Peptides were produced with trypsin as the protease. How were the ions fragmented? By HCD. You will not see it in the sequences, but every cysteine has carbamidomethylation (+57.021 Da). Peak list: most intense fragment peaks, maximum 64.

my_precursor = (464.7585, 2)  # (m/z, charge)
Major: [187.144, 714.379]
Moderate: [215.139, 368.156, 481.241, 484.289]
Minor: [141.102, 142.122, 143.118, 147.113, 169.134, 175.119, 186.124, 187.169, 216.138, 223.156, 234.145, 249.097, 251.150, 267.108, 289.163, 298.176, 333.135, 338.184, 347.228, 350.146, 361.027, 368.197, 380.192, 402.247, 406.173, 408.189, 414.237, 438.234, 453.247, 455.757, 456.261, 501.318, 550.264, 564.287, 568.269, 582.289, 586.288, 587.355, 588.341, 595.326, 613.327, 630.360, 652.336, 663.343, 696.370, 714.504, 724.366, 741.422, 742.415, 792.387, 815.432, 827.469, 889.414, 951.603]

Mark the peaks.
147.113 [y1] | 234.145 [y2] | 347.228 [y3] | 484.289 [y4] | 613.327 [y5] | 714.379 [y6] | 827.469 [y7] | 414.237 [y7^2] | 215.139 [b2] | 582.289 [b5] | 595.326 [y5-H2O] | 696.370 [y6-H2O] | 298.176 [b3-H2O] | 187.144 [a2] | 455.757 [precursor-H2O^2] | 223.156 [internal-HL-CO] | 249.097 [internal-EH-H2O] | 251.150 [internal-HL] | 267.108 [internal-EH] | 338.184 [internal-HLS] | 350.146 [internal-TEH-H2O] | 368.156 [internal-TEH] | 380.192 [internal-EHL] | 481.241 [internal-LTEH]

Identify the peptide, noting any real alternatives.
TLTEHLSK
Assignment confidence: very high

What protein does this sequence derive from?
General secretion pathway protein GspI (AZI86_11845, A0A150WLV4, Bdellovibrio bacteriovorus), residues 118 to 125; the same sequence is also encoded elsewhere (other genes: 1).

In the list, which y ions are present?
y1, y2, y3, y4, y5, y6 and y7.

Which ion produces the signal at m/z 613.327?
The ion y5 accounts for m/z 613.327: the last 5 residues (EHLSK), charge 1+.